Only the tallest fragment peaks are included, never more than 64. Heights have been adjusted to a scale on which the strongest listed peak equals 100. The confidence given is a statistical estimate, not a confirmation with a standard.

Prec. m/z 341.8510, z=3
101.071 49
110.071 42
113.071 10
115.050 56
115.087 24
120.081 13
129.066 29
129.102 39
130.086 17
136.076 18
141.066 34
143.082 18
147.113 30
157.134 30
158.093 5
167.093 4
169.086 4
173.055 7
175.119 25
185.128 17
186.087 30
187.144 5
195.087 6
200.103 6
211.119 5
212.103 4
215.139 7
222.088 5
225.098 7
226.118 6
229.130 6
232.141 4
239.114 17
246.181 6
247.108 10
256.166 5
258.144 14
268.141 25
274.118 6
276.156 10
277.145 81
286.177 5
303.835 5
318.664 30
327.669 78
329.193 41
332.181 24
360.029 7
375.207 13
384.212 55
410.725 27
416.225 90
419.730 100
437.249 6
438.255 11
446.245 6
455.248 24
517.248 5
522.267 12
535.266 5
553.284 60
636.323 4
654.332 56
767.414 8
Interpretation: GGAALTHSPGR
Assignment confidence: 90%
Alternative assignments: nothing close
Molecular formula: C42H70N16O14 | Monoisotopic mass: 1022.5257 Da | Precursor error: +5.3 ppm | Bonds covered: 9 of 10 | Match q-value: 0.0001 | Measured neutral mass: 1022.531 Da | Order not fixed by the main ion series: none
Ion assignments:
m/z 101.071: internal-GA-CO
m/z 110.071: imm(H)
m/z 115.050: b2
m/z 115.087: internal-AA-CO
m/z 129.066: internal-GA
m/z 143.082: internal-AA
m/z 157.134: internal-AL-CO
m/z 158.093: a3
m/z 175.119: y1
m/z 185.128: internal-AL
m/z 186.087: b3
m/z 187.144: internal-LT-CO
m/z 200.103: y4-NH3++
m/z 215.139: internal-LT
m/z 225.098: internal-HS
m/z 232.141: y2
m/z 239.114: b4-H2O
m/z 256.166: internal-AAL
m/z 268.141: y5-H2O++
m/z 277.145: y5++
m/z 286.177: internal-ALT
m/z 303.835: y9+++
m/z 318.664: y6-H2O++
m/z 327.669: y6++
m/z 329.193: y3
m/z 375.207: y7-H2O++
m/z 384.212: y7++
m/z 410.725: y8-H2O++
m/z 416.225: y4
m/z 419.730: y8++
m/z 446.245: y9-H2O++
m/z 455.248: y9++
m/z 553.284: y5
m/z 636.323: y6-H2O
m/z 654.332: y6
m/z 767.414: y7

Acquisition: Digestion protease: trypsin. Spectra were acquired by HCD fragmentation; the instrument was Orbitrap Exploris 480.